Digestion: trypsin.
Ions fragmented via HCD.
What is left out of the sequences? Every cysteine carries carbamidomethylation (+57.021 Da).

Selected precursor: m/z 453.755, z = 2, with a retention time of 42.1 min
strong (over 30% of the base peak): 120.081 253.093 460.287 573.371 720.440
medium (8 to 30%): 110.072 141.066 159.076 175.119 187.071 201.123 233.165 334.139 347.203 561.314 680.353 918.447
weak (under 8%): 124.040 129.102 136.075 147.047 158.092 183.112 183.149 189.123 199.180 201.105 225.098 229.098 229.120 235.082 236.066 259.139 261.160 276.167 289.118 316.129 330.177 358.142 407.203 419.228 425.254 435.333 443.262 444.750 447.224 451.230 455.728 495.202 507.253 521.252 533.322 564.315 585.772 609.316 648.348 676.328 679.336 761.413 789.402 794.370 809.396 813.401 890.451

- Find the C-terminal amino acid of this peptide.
  Arginine [R].

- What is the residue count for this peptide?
  Residue count: 8.

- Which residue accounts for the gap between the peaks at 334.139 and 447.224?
  The interval measures 113.085 and matches leucine or isoleucine (L/I), residue mass 113.084.

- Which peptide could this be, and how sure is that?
  GEFILATR
Estimated probability: 99%

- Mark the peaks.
  175.119 = y1, 276.167 = y2, 347.203 = y3, 460.287 = y4, 573.371 = y5, 720.440 = y6, 187.071 = b2, 334.139 = b3, 447.224 = b4, 158.092 = y1-NH3, 259.139 = y2-NH3, 330.177 = y3-NH3, 443.262 = y4-NH3, 316.129 = b3-H2O, 159.076 = a2, 419.228 = a4, 444.750 = parent-H2O(2+), 233.165 = int. FI-CO, 261.160 = int. FI, 120.081 = imm. F

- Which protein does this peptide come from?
  Palmitoyltransferase ZDHHC6 (ZDHHC6, Q9H6R6), residues 354 to 361.

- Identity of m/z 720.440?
  The peak at m/z 720.440 belongs to y6, i.e. the last 6 residues (FILATR), charge 1+.